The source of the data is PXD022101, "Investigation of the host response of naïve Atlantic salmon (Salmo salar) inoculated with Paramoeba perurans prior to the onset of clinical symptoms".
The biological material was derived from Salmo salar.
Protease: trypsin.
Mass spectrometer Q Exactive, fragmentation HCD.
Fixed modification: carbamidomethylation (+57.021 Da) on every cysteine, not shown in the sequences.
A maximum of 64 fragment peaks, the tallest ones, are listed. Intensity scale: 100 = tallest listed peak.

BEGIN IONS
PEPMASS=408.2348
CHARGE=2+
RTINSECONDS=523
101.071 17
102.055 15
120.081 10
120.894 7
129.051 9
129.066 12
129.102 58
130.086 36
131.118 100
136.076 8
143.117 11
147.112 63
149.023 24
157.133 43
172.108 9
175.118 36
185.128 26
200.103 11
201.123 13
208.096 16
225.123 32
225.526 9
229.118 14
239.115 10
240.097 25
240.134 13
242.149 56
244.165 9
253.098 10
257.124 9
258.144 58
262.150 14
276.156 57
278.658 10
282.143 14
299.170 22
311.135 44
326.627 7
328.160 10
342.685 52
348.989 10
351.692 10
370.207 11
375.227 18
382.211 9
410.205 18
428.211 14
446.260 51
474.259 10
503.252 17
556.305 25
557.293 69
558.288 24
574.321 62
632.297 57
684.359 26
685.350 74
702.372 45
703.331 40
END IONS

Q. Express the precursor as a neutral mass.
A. Computed: 814.455 Da. Method: (m/z − 1.00728) × 2.

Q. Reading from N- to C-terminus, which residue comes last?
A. Lysine, symbol K.

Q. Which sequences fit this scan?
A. IQQAVEK
Probability correct: 99%

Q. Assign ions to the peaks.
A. 685.350: y6-NH3, 557.293: y5-NH3, 147.112: y1, 574.321: y5, 129.102: y1-H2O, 258.144: y2-H2O, 276.156: y2, 242.149: b2, 342.685: y6-H2O^2, 446.260: y4, 702.372: y6, 130.086: y1-NH3, 225.123: b2-NH3, 684.359: y6-H2O, 556.305: y5-H2O, 299.170: internal QAV, 375.227: y3, 101.071: Imm-Q, 102.055: Imm-E, 229.118: internal VE, 428.211: internal QAVE, 201.123: internal VE-CO, 370.207: b3, 200.103: internal QA, 328.160: internal QQA, 278.658: y5-H2O^2, 351.692: y6^2, 257.124: internal QQ, 172.108: internal QA-CO